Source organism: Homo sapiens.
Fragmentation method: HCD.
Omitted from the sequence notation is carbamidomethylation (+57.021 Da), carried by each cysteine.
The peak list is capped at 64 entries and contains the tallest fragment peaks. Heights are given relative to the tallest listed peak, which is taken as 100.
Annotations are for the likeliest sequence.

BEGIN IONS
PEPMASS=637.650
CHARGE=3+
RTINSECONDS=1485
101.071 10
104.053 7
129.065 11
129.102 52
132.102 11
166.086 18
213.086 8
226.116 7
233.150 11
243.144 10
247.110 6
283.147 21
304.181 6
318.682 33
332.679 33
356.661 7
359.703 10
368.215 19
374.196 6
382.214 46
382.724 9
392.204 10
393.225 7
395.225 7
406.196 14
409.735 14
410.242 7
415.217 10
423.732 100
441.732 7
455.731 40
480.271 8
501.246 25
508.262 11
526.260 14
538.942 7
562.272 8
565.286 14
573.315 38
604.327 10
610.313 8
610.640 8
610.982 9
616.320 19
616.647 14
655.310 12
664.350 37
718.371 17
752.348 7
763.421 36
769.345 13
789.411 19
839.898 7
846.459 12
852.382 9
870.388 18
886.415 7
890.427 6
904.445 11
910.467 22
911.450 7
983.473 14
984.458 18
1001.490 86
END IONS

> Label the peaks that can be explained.
101.07 (a2+), 104.05 (imm. M), 129.07 (b2+), 132.10 (y1+), 213.09 (int PD), 233.15 (y2+), 243.14 (int KN), 247.11 (int VM[+15.9949]), 283.15 (b6++), 332.68 (b7++), 382.21 (b8++), 393.23 (int HGVV), 455.73 (b9++), 501.25 (y9++), 508.26 (b5+), 526.26 (int PDANK), 565.29 (b6+), 604.33 (y5+), 616.32 (p-CH4SO+++), 664.35 (b7+), 718.37 (y6+), 763.42 (b8+), 789.41 (y7+), 839.90 (b16++), 846.46 (b9-CH4SO+), 890.43 (b17++), 904.45 (y8+), 983.47 (y9-H2O+), 984.46 (y9-NH3+), 1001.49 (y9+)

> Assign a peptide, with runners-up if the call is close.
GAKNHGVVM[+15.9949]PDANKENTL
Confidence in the match: firm, 99%

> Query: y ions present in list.
y1, y2, y5, y6, y7, y8 and y9.